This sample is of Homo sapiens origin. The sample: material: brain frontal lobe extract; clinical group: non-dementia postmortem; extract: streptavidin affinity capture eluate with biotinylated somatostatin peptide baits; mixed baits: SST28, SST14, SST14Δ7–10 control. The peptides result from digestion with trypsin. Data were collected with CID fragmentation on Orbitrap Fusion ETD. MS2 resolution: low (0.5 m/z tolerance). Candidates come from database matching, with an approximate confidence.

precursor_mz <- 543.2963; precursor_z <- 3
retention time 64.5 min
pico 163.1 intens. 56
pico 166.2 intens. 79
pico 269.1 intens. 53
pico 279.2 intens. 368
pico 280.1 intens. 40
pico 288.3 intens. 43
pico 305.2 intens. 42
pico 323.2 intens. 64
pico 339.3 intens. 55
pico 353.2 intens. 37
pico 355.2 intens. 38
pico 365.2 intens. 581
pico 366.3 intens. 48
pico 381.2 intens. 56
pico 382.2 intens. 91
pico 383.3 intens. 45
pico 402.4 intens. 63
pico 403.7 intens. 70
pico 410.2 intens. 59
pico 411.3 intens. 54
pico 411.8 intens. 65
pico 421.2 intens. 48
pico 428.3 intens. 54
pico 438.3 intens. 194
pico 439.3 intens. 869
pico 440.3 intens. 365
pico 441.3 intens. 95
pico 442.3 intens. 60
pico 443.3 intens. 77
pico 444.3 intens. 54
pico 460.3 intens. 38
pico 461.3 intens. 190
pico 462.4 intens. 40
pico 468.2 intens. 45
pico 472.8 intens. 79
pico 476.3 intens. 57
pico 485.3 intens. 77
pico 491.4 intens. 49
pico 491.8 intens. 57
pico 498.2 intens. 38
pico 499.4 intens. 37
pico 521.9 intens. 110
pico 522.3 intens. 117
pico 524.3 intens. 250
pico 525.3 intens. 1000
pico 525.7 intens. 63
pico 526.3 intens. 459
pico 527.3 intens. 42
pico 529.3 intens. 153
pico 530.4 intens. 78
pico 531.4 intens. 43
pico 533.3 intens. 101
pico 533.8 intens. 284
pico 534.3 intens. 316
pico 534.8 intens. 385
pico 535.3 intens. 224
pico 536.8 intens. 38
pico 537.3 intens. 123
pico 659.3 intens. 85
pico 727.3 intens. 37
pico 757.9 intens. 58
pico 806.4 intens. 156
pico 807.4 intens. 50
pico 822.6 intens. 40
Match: IK[iTRAQ8plex]FEM[Oxidation]EQNLR
Reliability: very likely, 90%
PTMs: an iTRAQ 8-plex tag on K2 and oxidation on M5; Bonds covered: 6 of 9; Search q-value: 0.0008; Source protein: Keratin, type I cytoskeletal 9 (KRT9, P35527); Residues: 241-250; Protein's organism: Homo sapiens; Order not fixed by the main ion series: K2-F3, E6-Q7, L9-R10
Explained peaks:
m/z 806.4: y6
m/z 529.3: b2-17
m/z 537.3: p-18(3+)
m/z 659.3: y5
m/z 485.3: b5(2+)
m/z 403.7: y6(2+)
m/z 402.4: y3
m/z 757.9: y9(2+)
m/z 807.4: y6 isotope
m/z 468.2: y7(2+)
m/z 288.3: y2
m/z 822.6: b4